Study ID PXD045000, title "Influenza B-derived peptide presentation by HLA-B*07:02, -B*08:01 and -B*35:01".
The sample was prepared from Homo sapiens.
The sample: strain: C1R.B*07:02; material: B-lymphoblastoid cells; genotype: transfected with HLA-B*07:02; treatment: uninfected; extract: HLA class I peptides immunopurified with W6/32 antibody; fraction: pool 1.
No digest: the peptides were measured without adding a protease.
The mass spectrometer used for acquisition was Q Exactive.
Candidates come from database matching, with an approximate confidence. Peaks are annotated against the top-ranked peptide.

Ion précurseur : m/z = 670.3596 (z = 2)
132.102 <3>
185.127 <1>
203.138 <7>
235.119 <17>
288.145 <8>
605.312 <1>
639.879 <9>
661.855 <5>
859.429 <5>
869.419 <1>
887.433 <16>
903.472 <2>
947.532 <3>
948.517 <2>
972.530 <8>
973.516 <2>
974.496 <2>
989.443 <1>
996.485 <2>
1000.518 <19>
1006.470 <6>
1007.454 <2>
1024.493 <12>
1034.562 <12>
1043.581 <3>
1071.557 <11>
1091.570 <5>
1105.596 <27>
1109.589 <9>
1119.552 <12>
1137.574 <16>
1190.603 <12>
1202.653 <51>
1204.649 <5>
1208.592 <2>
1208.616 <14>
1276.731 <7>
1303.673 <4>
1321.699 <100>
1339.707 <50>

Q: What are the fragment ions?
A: 132.102 y1, 203.138 y2, 947.532 y9, 1034.562 y10, 1105.596 y11, 1202.653 y12, 235.119 b2, 1024.493 b10, 1137.574 b11, 1208.616 b12, 185.127 y2-H2O, 288.145 b3-H2O, 1190.603 b12-H2O, 1109.589 a11, 1339.707 parent

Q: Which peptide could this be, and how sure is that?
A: HPASPRGSSFIAL
Estimated confidence: 99%

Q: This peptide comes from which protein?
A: HAUS augmin-like complex subunit 5 (HAUS5, O94927), residues 484 to 496.

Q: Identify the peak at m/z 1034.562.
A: That's y10 at m/z 1034.562, in other words the last 10 residues (SPRGSSFIAL), charge 1+.

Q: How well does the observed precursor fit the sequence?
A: Calc. m/z 670.3595, error +0.2 ppm.

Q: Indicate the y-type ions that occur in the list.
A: y1, y2, y9, y10, y11 and y12.